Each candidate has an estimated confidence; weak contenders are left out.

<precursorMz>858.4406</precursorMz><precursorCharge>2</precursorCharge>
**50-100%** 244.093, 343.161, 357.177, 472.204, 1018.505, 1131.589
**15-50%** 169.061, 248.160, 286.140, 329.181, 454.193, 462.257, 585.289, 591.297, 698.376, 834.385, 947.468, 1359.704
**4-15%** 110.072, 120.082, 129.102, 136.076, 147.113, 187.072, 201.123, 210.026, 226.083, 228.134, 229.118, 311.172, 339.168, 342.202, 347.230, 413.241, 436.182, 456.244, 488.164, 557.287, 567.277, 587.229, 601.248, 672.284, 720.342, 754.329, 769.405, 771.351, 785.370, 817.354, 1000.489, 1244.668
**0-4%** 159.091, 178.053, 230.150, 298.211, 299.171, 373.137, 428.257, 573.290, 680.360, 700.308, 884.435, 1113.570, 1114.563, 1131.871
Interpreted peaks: 244.09 [b3], 472.20 [b5], 1018.51 [y9], 343.16 [int GGLD], 1131.59 [y10], 357.18 [b4], 585.29 [b6], 834.39 [y7], 947.47 [y8], 454.19 [b5-H2O], 1359.70 [y12], 462.26 [y4], 286.14 [int GLD], 698.38 [b7], 248.16 [y2], 329.18 [a4], 169.06 [b2-H2O], 591.30 [y5], 488.16 [int NEED], 1244.67 [y11], 187.07 [b2], 347.23 [y3], 720.34 [y6], 228.13 [int LN], 129.10 [y1-H2O], 769.41 [b8], 229.12 [int LD], 147.11 [y1], 226.08 [b3-H2O], 339.17 [b4-H2O], 567.28 [b6-H2O], 413.24 [int DILA], 201.12 [int VT], 817.35 [y7-NH3], 1000.49 [y9-H2O], 342.20 [int LDI], 1114.56 [y10-NH3], 230.15 [y2-H2O], 299.17 [int ALN], 573.29 [y5-H2O], 1113.57 [y10-H2O], 373.14 [int NEE], 298.21 [int ILA], 680.36 [y12^2]
ID: (+42.01)-SGGLDILALNEEDVTK (0.99)
Mods: acetylation on the N-terminus
Precursor mass error: +2.4 ppm
Backbone bonds with an ion: 14 of 15
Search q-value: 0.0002

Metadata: enzyme=trypsin. Measured on Q Exactive (HCD).